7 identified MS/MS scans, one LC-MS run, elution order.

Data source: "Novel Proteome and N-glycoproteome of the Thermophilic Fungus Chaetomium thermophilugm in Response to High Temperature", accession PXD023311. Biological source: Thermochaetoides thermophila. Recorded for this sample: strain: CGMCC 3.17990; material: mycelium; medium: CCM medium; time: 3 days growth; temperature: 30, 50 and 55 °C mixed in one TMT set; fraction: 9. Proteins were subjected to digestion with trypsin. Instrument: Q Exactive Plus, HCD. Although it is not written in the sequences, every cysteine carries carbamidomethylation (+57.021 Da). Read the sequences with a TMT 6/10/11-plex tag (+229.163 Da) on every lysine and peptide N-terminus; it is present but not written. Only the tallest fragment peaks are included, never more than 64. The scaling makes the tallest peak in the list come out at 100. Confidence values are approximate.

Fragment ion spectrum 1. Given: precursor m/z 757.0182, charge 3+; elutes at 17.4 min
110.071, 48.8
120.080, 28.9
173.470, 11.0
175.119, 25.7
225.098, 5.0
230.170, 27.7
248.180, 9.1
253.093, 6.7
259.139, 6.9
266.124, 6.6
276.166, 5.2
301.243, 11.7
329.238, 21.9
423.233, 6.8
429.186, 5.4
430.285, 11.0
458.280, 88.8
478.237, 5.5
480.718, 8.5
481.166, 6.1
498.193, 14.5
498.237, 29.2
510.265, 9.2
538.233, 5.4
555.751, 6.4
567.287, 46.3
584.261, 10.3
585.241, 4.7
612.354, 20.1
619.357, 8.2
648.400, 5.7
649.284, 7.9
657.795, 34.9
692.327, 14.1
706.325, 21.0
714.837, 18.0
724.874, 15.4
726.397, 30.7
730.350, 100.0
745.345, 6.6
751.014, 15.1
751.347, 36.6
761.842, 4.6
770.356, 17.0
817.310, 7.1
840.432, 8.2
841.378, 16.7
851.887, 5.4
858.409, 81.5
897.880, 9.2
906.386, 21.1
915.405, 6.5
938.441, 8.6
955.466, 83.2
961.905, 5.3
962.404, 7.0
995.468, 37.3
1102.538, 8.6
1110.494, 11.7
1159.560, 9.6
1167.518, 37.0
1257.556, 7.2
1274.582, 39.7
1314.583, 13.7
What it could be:
- VEPGNNDFGDHQYGSFTR (prob. 0.99)
Source protein: CCR4-Not complex 3'-5'-exoribonuclease subunit Ccr4 (CTHT_0068500, G0SH31)
Organism: Chaetomium thermophilum
Measured neutral mass: 2268.033 Da
Marked peaks:
110.071, 48.8 immonium H
120.080, 28.9 immonium F
173.470, 11.0 ?
175.119, 25.7 y1
225.098, 5.0 internal DH-CO
230.170, 27.7 whole tag
248.180, 9.1 ?
253.093, 6.7 internal DH
259.139, 6.9 y2-NH3
266.124, 6.6 internal HQ
276.166, 5.2 y2
301.243, 11.7 a1
329.238, 21.9 b1
423.233, 6.8 y3
429.186, 5.4 internal HQY
430.285, 11.0 a2
458.280, 88.8 b2
478.237, 5.5 ?
480.718, 8.5 ?
481.166, 6.1 ?
498.193, 14.5 internal PGNND
498.237, 29.2 y8++
510.265, 9.2 y4
538.233, 5.4 ?
555.751, 6.4 y9++
567.287, 46.3 y5
584.261, 10.3 y10++
585.241, 4.7 ?
612.354, 20.1 b4
619.357, 8.2 ?
648.400, 5.7 ?
649.284, 7.9 y11-NH3++
657.795, 34.9 y11++
692.327, 14.1 ?
706.325, 21.0 b11++
714.837, 18.0 ?
724.874, 15.4 ?
726.397, 30.7 b5
730.350, 100.0 y6
745.345, 6.6 ?
751.014, 15.1 precursor-H2O+++
751.347, 36.6 precursor-NH3+++
761.842, 4.6 b12-NH3++
770.356, 17.0 b12++
817.310, 7.1 ?
840.432, 8.2 b6
841.378, 16.7 y7-NH3
851.887, 5.4 b13++
858.409, 81.5 y7
897.880, 9.2 y16-NH3++
906.386, 21.1 y16++
915.405, 6.5 b15-NH3++
938.441, 8.6 b7-NH3
955.466, 83.2 b7
961.905, 5.3 y17-H2O++
962.404, 7.0 y17-NH3++
995.468, 37.3 y8
1102.538, 8.6 b8
1110.494, 11.7 y9
1159.560, 9.6 b9
1167.518, 37.0 y10
1257.556, 7.2 b10-NH3
1274.582, 39.7 b10
1314.583, 13.7 y11

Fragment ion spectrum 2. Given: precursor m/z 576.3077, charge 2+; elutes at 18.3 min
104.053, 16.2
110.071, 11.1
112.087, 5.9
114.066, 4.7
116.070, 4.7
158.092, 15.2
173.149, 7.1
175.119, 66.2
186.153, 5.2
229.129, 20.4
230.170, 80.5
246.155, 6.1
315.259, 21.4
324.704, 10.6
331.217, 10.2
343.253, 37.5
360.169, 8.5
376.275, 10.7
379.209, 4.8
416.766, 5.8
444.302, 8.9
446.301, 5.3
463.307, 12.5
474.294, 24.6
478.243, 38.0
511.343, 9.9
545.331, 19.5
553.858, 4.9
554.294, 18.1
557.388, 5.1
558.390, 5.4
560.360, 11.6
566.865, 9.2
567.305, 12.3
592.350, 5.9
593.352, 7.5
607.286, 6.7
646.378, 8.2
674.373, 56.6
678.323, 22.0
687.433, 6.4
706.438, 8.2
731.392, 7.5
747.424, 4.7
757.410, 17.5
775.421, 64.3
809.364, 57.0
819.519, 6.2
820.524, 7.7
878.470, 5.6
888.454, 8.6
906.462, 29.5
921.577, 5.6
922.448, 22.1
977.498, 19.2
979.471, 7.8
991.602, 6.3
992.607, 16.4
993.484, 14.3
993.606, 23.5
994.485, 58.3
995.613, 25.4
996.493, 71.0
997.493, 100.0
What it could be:
- LMAETMAR (prob. 0.99)
Source protein: methylcrotonoyl-CoA carboxylase (CTHT_0013320, G0S1E6)
Organism: Chaetomium thermophilum
Measured neutral mass: 1150.601 Da
Marked peaks:
104.053, 16.2 immonium M
110.071, 11.1 ?
112.087, 5.9 immonium R-NH3
114.066, 4.7 ?
116.070, 4.7 ?
158.092, 15.2 y1-NH3
173.149, 7.1 ?
175.119, 66.2 y1
186.153, 5.2 ?
229.129, 20.4 y2-NH3
230.170, 80.5 whole tag
246.155, 6.1 y2
315.259, 21.4 a1
324.704, 10.6 ?
331.217, 10.2 ?
343.253, 37.5 b1
360.169, 8.5 y3-NH3
376.275, 10.7 ?
379.209, 4.8 ?
416.766, 5.8 ?
444.302, 8.9 ?
446.301, 5.3 a2
463.307, 12.5 ?
474.294, 24.6 b2
478.243, 38.0 y4
511.343, 9.9 ?
545.331, 19.5 b3
553.858, 4.9 ?
554.294, 18.1 ?
557.388, 5.1 ?
558.390, 5.4 ?
560.360, 11.6 ?
566.865, 9.2 ?
567.305, 12.3 precursor-H2O++
592.350, 5.9 ?
593.352, 7.5 ?
607.286, 6.7 y5
646.378, 8.2 a4
674.373, 56.6 b4
678.323, 22.0 y6
687.433, 6.4 ?
706.438, 8.2 ?
731.392, 7.5 ?
747.424, 4.7 a5
757.410, 17.5 b5-H2O
775.421, 64.3 b5
809.364, 57.0 y7
819.519, 6.2 ?
820.524, 7.7 ?
878.470, 5.6 a6
888.454, 8.6 b6-H2O
906.462, 29.5 b6
921.577, 5.6 ?
922.448, 22.1 ?
977.498, 19.2 b7
979.471, 7.8 ?
991.602, 6.3 ?
992.607, 16.4 ?
993.484, 14.3 ?
993.606, 23.5 ?
994.485, 58.3 ?
995.613, 25.4 ?
996.493, 71.0 ?
997.493, 100.0 ?

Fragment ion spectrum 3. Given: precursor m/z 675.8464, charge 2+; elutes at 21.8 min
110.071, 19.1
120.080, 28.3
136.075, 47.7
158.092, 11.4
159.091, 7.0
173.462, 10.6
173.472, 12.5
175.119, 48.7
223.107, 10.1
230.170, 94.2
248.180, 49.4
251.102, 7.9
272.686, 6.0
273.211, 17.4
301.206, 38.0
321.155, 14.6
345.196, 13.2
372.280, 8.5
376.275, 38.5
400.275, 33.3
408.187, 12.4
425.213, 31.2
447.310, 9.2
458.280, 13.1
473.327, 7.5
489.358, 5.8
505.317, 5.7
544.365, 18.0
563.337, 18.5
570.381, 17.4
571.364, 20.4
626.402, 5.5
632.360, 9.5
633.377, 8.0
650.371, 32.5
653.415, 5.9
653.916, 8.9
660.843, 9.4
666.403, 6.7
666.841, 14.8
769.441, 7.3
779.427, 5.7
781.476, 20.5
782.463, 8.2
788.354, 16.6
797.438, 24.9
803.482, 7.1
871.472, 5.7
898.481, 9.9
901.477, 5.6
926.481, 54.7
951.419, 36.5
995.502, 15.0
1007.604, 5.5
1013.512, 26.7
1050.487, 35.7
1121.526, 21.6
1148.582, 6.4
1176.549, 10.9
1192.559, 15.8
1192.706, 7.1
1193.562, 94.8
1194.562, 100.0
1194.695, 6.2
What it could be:
- AVYSFESYR (prob. 0.99)
Source protein: Modin (CTHT_0021150, G0S8B5)
Organism: Chaetomium thermophilum
Measured neutral mass: 1349.678 Da
Marked peaks:
110.071, 19.1 ?
120.080, 28.3 immonium F
136.075, 47.7 immonium Y
158.092, 11.4 y1-NH3
159.091, 7.0 ?
173.462, 10.6 ?
173.472, 12.5 ?
175.119, 48.7 y1
223.107, 10.1 internal YS-CO
230.170, 94.2 whole tag
248.180, 49.4 ?
251.102, 7.9 internal YS
272.686, 6.0 ?
273.211, 17.4 a1
301.206, 38.0 b1
321.155, 14.6 y2-NH3
345.196, 13.2 ?
372.280, 8.5 a2
376.275, 38.5 ?
400.275, 33.3 b2
408.187, 12.4 y3-NH3
425.213, 31.2 y3
447.310, 9.2 ?
458.280, 13.1 ?
473.327, 7.5 ?
489.358, 5.8 ?
505.317, 5.7 ?
544.365, 18.0 ?
563.337, 18.5 b3
570.381, 17.4 ?
571.364, 20.4 ?
626.402, 5.5 ?
632.360, 9.5 b4-H2O
633.377, 8.0 ?
650.371, 32.5 b4
653.415, 5.9 ?
653.916, 8.9 ?
660.843, 9.4 ?
666.403, 6.7 ?
666.841, 14.8 precursor-H2O++
769.441, 7.3 a5
779.427, 5.7 b5-H2O
781.476, 20.5 ?
782.463, 8.2 ?
788.354, 16.6 y6
797.438, 24.9 b5
803.482, 7.1 ?
871.472, 5.7 ?
898.481, 9.9 a6
901.477, 5.6 ?
926.481, 54.7 b6
951.419, 36.5 y7
995.502, 15.0 b7-H2O
1007.604, 5.5 ?
1013.512, 26.7 b7
1050.487, 35.7 y8
1121.526, 21.6 ?
1148.582, 6.4 ?
1176.549, 10.9 ?
1192.559, 15.8 ?
1192.706, 7.1 ?
1193.562, 94.8 ?
1194.562, 100.0 ?
1194.695, 6.2 ?
Probably co-isolated: DLLPNPPK, charge 2, m/z 676.42; its peaks: y1 376.275, b2 458.280, y2 473.327, y3 570.381, b3 571.364, y5 781.476, b5 782.463

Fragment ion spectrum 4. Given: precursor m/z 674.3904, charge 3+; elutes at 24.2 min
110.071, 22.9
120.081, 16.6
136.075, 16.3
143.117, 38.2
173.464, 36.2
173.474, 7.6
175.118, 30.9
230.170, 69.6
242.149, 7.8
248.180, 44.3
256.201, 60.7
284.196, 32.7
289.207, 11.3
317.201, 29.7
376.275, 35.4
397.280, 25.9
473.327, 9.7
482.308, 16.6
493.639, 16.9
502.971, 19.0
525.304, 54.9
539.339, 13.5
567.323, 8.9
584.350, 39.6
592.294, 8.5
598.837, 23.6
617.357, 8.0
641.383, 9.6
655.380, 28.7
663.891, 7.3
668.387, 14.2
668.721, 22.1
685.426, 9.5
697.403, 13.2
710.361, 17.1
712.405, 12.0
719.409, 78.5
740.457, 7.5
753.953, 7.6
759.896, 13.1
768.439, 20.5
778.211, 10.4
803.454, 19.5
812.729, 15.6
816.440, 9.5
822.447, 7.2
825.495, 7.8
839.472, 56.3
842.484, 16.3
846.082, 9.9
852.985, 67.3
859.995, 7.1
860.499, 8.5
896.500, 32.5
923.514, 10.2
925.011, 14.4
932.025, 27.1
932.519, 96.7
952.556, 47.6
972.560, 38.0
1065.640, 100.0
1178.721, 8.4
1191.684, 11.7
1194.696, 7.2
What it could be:
- SPYKDFLQPALQR (prob. 0.99)
Source protein: Nucleoporin NDC1 (NDC1, G0S235)
Organism: Chaetomium thermophilum
Measured neutral mass: 2020.149 Da
Marked peaks:
110.071, 22.9 ?
120.081, 16.6 immonium F
136.075, 16.3 immonium Y
143.117, 38.2 ?
173.464, 36.2 ?
173.474, 7.6 ?
175.118, 30.9 y1
230.170, 69.6 whole tag
242.149, 7.8 ?
248.180, 44.3 ?
256.201, 60.7 ?
284.196, 32.7 ?
289.207, 11.3 a1
317.201, 29.7 b1
376.275, 35.4 ?
397.280, 25.9 ?
473.327, 9.7 ?
482.308, 16.6 ?
493.639, 16.9 ?
502.971, 19.0 ?
525.304, 54.9 b5++
539.339, 13.5 ?
567.323, 8.9 y5-NH3
584.350, 39.6 y5
592.294, 8.5 ?
598.837, 23.6 b6++
617.357, 8.0 ?
641.383, 9.6 ?
655.380, 28.7 b7++
663.891, 7.3 ?
668.387, 14.2 precursor-H2O+++
668.721, 22.1 precursor-H2O+++ isotope
685.426, 9.5 ?
697.403, 13.2 ?
710.361, 17.1 ?
712.405, 12.0 y6
719.409, 78.5 b8++
740.457, 7.5 ?
753.953, 7.6 ?
759.896, 13.1 ?
768.439, 20.5 ?
778.211, 10.4 ?
803.454, 19.5 b10++
812.729, 15.6 ?
816.440, 9.5 ?
822.447, 7.2 ?
825.495, 7.8 y7
839.472, 56.3 ?
842.484, 16.3 ?
846.082, 9.9 ?
852.985, 67.3 y12++
859.995, 7.1 b11++
860.499, 8.5 b11++ isotope
896.500, 32.5 ?
923.514, 10.2 ?
925.011, 14.4 ?
932.025, 27.1 ?
932.519, 96.7 ?
952.556, 47.6 ?
972.560, 38.0 y8
1065.640, 100.0 ?
1178.721, 8.4 ?
1191.684, 11.7 ?
1194.696, 7.2 ?

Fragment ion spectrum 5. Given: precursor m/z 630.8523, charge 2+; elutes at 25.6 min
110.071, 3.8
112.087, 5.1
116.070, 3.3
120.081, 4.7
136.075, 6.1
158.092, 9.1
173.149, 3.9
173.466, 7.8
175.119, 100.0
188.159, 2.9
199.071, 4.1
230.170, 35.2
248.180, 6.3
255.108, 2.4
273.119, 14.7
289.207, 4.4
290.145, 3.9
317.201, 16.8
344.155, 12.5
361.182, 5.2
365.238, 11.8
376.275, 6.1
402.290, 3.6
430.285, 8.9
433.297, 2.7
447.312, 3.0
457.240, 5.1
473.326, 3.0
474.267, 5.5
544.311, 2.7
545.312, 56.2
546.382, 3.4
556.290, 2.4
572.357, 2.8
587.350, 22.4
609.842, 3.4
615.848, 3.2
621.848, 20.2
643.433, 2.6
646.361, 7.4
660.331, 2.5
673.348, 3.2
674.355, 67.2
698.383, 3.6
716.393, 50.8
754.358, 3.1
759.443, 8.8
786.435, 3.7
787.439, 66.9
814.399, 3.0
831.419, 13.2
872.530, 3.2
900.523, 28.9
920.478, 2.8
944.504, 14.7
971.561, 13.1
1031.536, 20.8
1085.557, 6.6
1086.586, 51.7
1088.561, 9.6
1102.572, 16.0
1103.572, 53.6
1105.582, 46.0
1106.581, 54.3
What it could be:
- SLDEILADR (prob. 0.99)
Source protein: Putative RNA binding protein (CTHT_0067200, G0SGQ6)
Organism: Chaetomium thermophilum
Measured neutral mass: 1259.690 Da
Marked peaks:
110.071, 3.8 ?
112.087, 5.1 immonium R-NH3
116.070, 3.3 ?
120.081, 4.7 ?
136.075, 6.1 ?
158.092, 9.1 y1-NH3
173.149, 3.9 ?
173.466, 7.8 ?
175.119, 100.0 y1
188.159, 2.9 ?
199.071, 4.1 ?
230.170, 35.2 whole tag
248.180, 6.3 ?
255.108, 2.4 ?
273.119, 14.7 y2-NH3
289.207, 4.4 a1
290.145, 3.9 y2
317.201, 16.8 b1
344.155, 12.5 y3-NH3
361.182, 5.2 y3
365.238, 11.8 ?
376.275, 6.1 ?
402.290, 3.6 a2
430.285, 8.9 b2
433.297, 2.7 ?
447.312, 3.0 ?
457.240, 5.1 y4-NH3
473.326, 3.0 ?
474.267, 5.5 y4
544.311, 2.7 ?
545.312, 56.2 b3
546.382, 3.4 ?
556.290, 2.4 ?
572.357, 2.8 ?
587.350, 22.4 y5
609.842, 3.4 ?
615.848, 3.2 ?
621.848, 20.2 precursor-H2O++
643.433, 2.6 ?
646.361, 7.4 a4
660.331, 2.5 ?
673.348, 3.2 ?
674.355, 67.2 b4
698.383, 3.6 y6-H2O
716.393, 50.8 y6
754.358, 3.1 ?
759.443, 8.8 a5
786.435, 3.7 ?
787.439, 66.9 b5
814.399, 3.0 y7-NH3
831.419, 13.2 y7
872.530, 3.2 a6
900.523, 28.9 b6
920.478, 2.8 ?
944.504, 14.7 y8
971.561, 13.1 b7
1031.536, 20.8 ?
1085.557, 6.6 ?
1086.586, 51.7 b8
1088.561, 9.6 ?
1102.572, 16.0 ?
1103.572, 53.6 ?
1105.582, 46.0 ?
1106.581, 54.3 ?

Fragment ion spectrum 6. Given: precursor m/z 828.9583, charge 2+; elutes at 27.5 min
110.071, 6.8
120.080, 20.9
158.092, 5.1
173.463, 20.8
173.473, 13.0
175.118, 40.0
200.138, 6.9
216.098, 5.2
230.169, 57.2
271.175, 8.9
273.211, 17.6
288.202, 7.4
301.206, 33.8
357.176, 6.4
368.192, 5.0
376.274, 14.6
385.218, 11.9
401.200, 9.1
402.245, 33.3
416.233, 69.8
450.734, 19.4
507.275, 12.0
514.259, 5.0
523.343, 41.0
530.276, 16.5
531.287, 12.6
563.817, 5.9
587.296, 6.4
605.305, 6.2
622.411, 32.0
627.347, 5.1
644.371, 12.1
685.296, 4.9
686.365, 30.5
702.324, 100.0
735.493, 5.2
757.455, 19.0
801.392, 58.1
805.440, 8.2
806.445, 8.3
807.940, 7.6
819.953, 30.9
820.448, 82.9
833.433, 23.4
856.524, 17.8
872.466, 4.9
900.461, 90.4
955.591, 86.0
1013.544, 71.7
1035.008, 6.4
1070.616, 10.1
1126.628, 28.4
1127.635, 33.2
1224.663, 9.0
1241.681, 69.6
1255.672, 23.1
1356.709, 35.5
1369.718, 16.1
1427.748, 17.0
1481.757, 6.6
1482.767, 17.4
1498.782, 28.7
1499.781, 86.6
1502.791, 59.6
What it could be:
- ADNGDVVLLENLR (prob. 0.99)
Source protein: Phosphoglycerate kinase (CTHT_0037370, G0S7X8)
Organism: Chaetomium thermophilum
Measured neutral mass: 1655.902 Da
Marked peaks:
110.071, 6.8 ?
120.080, 20.9 ?
158.092, 5.1 y1-NH3
173.463, 20.8 ?
173.473, 13.0 ?
175.118, 40.0 y1
200.138, 6.9 ?
216.098, 5.2 ?
230.169, 57.2 whole tag
271.175, 8.9 y2-NH3
273.211, 17.6 a1
288.202, 7.4 y2
301.206, 33.8 b1
357.176, 6.4 internal LEN
368.192, 5.0 ?
376.274, 14.6 ?
385.218, 11.9 y3-NH3
401.200, 9.1 ?
402.245, 33.3 y3
416.233, 69.8 b2
450.734, 19.4 ?
507.275, 12.0 ?
514.259, 5.0 y4-NH3
523.343, 41.0 ?
530.276, 16.5 b3
531.287, 12.6 y4
563.817, 5.9 ?
587.296, 6.4 b4
605.305, 6.2 ?
622.411, 32.0 ?
627.347, 5.1 y5-NH3
644.371, 12.1 y5
685.296, 4.9 b5-NH3
686.365, 30.5 ?
702.324, 100.0 b5
735.493, 5.2 ?
757.455, 19.0 y6
801.392, 58.1 b6
805.440, 8.2 ?
806.445, 8.3 ?
807.940, 7.6 ?
819.953, 30.9 precursor-H2O++
820.448, 82.9 precursor-NH3++
833.433, 23.4 ?
856.524, 17.8 y7
872.466, 4.9 a7
900.461, 90.4 b7
955.591, 86.0 y8
1013.544, 71.7 b8
1035.008, 6.4 ?
1070.616, 10.1 y9
1126.628, 28.4 b9
1127.635, 33.2 y10
1224.663, 9.0 y11-NH3
1241.681, 69.6 y11
1255.672, 23.1 b10
1356.709, 35.5 y12
1369.718, 16.1 b11
1427.748, 17.0 ?
1481.757, 6.6 ?
1482.767, 17.4 ?
1498.782, 28.7 ?
1499.781, 86.6 ?
1502.791, 59.6 ?

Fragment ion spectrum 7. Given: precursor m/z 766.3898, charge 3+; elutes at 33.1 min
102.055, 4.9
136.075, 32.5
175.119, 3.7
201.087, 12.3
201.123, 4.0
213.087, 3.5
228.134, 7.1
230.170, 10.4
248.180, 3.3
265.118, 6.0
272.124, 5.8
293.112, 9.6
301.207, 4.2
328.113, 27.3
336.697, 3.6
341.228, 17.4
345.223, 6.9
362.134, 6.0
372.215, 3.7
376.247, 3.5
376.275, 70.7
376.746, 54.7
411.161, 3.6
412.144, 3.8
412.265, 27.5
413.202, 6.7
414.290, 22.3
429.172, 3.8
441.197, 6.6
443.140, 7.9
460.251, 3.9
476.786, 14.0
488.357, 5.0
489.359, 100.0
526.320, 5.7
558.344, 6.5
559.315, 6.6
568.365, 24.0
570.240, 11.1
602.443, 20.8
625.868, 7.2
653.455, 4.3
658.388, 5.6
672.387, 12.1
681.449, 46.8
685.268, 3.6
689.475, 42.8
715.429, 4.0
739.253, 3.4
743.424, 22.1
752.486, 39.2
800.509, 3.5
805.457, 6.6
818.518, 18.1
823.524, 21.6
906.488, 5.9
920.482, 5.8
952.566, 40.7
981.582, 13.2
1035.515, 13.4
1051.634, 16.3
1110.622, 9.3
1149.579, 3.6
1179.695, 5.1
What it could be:
- VTQNAYENLDDFVVDVAR (prob. 0.90)
Source protein: Uncharacterized protein (CTHT_0016300, G0S281)
Organism: Chaetomium thermophilum
Measured neutral mass: 2296.148 Da
Marked peaks:
102.055, 4.9 immonium E
136.075, 32.5 immonium Y
175.119, 3.7 y1
201.087, 12.3 ?
201.123, 4.0 ?
213.087, 3.5 ?
228.134, 7.1 ?
230.170, 10.4 whole tag
248.180, 3.3 ?
265.118, 6.0 ?
272.124, 5.8 ?
293.112, 9.6 ?
301.207, 4.2 ?
328.113, 27.3 ?
336.697, 3.6 ?
341.228, 17.4 ?
345.223, 6.9 y3
362.134, 6.0 ?
372.215, 3.7 ?
376.247, 3.5 ?
376.275, 70.7 ?
376.746, 54.7 ?
411.161, 3.6 ?
412.144, 3.8 ?
412.265, 27.5 ?
413.202, 6.7 ?
414.290, 22.3 ?
429.172, 3.8 ?
441.197, 6.6 ?
443.140, 7.9 ?
460.251, 3.9 y4
476.786, 14.0 ?
488.357, 5.0 ?
489.359, 100.0 ?
526.320, 5.7 ?
558.344, 6.5 b3
559.315, 6.6 y5
568.365, 24.0 ?
570.240, 11.1 ?
602.443, 20.8 ?
625.868, 7.2 ?
653.455, 4.3 ?
658.388, 5.6 y6
672.387, 12.1 b4
681.449, 46.8 ?
685.268, 3.6 ?
689.475, 42.8 ?
715.429, 4.0 a5
739.253, 3.4 ?
743.424, 22.1 b5
752.486, 39.2 ?
800.509, 3.5 ?
805.457, 6.6 y7
818.518, 18.1 ?
823.524, 21.6 ?
906.488, 5.9 b6
920.482, 5.8 y8
952.566, 40.7 ?
981.582, 13.2 ?
1035.515, 13.4 ?
1051.634, 16.3 ?
1110.622, 9.3 ?
1149.579, 3.6 b8
1179.695, 5.1 ?